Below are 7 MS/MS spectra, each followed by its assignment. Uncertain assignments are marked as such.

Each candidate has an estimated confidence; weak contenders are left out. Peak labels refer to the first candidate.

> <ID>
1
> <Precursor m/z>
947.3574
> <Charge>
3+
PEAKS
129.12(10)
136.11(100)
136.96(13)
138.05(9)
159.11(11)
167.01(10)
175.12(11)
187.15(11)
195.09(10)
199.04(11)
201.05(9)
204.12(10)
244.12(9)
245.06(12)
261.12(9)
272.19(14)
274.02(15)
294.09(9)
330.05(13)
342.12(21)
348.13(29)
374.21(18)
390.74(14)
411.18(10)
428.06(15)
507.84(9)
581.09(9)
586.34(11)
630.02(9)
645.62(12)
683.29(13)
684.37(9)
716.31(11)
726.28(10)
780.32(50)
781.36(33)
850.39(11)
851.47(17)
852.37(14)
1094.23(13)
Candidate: no peptide assigned

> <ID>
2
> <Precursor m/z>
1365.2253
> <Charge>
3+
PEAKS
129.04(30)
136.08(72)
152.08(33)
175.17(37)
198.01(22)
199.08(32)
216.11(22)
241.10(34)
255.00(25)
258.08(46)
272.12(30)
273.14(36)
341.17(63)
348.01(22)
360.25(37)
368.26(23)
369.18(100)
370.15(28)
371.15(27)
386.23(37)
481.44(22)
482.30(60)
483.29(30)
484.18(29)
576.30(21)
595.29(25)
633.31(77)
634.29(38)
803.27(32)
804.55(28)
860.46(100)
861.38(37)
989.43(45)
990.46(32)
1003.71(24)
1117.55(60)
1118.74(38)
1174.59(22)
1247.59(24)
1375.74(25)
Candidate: unidentified

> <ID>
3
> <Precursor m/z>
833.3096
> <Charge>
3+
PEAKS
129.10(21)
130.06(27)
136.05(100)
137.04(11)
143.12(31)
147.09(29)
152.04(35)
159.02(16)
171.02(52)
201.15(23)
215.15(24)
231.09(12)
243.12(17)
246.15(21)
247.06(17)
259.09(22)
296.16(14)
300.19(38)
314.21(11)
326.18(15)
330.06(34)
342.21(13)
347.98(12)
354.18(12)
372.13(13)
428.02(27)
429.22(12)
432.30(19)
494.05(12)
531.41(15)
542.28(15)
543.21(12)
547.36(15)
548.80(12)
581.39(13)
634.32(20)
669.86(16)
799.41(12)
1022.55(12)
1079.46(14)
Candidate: no peptide assigned

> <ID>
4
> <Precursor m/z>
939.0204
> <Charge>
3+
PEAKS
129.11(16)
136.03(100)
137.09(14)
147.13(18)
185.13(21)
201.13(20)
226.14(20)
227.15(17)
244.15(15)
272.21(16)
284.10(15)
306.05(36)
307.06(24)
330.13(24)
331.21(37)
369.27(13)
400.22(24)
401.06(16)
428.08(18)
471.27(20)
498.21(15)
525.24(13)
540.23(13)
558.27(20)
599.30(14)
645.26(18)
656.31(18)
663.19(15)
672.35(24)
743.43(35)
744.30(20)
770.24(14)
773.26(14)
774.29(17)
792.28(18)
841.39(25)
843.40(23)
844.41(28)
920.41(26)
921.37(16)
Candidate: no confident match

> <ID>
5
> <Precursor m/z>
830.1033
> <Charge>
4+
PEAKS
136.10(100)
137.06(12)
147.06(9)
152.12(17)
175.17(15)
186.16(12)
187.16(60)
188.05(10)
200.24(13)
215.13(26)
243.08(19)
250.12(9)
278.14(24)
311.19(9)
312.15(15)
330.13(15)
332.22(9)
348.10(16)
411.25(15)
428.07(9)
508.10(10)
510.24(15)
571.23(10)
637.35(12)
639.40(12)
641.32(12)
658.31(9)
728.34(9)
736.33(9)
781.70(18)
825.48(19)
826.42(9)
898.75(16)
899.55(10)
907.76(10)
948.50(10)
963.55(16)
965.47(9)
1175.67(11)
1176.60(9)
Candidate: no reliable match

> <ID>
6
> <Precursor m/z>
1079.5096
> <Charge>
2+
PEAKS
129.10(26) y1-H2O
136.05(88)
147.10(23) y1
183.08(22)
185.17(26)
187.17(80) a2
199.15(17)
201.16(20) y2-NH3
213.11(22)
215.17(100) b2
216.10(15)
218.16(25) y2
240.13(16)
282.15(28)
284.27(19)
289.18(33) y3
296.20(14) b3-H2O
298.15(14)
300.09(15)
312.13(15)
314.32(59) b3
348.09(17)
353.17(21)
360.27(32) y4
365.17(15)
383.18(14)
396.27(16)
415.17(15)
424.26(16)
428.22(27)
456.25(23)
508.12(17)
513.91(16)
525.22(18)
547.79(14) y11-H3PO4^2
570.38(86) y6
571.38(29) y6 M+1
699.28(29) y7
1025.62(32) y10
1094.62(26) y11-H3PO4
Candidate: TLVLSSS[Phospho]PTS[Phospho]PTQEPLAAAK (prob. 60%); else TLVLSS[Phospho]SPTS[Phospho]PTQEPLAAAK (prob. 15%); else TLVLS[Phospho]SSPTS[Phospho]PTQEPLAAAK (prob. 10%)

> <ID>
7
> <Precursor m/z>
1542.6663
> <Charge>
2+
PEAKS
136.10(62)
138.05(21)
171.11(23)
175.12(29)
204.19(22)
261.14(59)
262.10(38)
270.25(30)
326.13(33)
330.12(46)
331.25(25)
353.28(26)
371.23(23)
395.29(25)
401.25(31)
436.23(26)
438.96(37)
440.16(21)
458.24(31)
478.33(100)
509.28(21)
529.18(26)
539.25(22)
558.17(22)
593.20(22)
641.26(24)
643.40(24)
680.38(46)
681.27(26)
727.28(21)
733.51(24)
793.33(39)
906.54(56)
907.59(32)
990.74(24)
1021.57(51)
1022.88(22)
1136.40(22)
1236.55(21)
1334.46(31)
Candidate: no peptide assigned

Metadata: Organism of origin: Mus musculus. Measured on Orbitrap Fusion Lumos. MS2 resolution: low (0.5 m/z tolerance).